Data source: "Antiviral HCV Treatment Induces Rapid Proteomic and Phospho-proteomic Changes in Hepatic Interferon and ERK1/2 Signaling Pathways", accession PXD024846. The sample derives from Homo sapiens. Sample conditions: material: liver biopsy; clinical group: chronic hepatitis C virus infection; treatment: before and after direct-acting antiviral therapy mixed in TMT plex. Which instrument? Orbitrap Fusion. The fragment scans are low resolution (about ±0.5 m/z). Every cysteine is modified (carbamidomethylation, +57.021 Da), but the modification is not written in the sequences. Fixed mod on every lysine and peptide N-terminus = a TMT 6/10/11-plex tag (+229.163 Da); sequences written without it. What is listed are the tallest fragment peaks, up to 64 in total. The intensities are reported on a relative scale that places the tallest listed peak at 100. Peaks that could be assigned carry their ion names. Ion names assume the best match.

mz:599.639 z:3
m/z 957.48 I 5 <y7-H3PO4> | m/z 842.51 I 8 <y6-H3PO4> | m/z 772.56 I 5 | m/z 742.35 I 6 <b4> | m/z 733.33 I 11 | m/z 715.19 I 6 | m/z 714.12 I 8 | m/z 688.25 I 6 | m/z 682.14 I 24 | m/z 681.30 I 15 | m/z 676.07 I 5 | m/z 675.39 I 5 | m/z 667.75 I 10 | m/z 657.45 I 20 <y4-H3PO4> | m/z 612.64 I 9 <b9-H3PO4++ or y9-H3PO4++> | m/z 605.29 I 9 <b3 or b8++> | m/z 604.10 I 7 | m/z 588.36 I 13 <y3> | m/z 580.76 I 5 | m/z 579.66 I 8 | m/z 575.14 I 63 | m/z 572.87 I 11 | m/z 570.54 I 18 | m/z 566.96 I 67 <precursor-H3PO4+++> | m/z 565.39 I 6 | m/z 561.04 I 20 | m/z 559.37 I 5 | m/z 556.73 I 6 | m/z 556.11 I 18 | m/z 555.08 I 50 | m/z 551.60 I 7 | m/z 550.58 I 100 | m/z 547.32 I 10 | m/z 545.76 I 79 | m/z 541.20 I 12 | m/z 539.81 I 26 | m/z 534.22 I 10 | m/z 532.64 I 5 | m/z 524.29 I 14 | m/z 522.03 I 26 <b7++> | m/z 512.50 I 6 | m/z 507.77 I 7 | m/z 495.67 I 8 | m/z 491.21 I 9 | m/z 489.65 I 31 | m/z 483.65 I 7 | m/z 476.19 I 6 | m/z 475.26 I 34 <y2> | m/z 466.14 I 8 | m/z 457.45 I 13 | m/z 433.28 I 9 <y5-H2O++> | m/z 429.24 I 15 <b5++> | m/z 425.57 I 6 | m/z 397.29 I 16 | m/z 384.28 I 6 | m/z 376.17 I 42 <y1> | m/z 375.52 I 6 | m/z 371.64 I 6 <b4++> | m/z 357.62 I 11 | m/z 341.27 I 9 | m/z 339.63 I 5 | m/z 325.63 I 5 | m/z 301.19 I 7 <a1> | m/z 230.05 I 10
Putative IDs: {"VM[+15.9949]EHDGQS[+79.9663]LVK": "confident"}
PTMs: oxidation on M2 and phosphorylation on S8
Elemental formula: C68[13C]8H128N17[15N]2O26PS
Backbone bonds with an ion: 6 of 10
Observed mass: 1795.895 Da
Residues the ladder does not order: V1-H4, G6-Q7